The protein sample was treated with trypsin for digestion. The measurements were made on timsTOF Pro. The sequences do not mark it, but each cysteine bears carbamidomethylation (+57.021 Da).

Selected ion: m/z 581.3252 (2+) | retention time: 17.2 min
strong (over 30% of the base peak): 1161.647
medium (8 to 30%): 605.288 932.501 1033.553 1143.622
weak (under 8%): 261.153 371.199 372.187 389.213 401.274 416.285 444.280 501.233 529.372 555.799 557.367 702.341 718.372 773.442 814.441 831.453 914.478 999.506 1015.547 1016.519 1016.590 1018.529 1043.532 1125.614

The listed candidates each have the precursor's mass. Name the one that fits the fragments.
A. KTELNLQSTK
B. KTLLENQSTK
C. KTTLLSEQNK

C, that is, KTTLLSEQNK. Count the b and y ions that match: 4 for A, 4 for B and 11 for C.

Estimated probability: 0.99
What each peak is:
ion	m/z
prec	1161.647
y8	932.501
y5	605.288
y9	1033.553
y7	831.453
y6	718.372
b5	557.367
y2	261.153
b7	773.442
b9	1015.547
a5	529.372
b4	444.280
a4	416.285
y8-H2O	914.478
y4-NH3	501.233
y3	389.213
y7-NH3	814.441
y3-NH3	372.187
y9-NH3	1016.519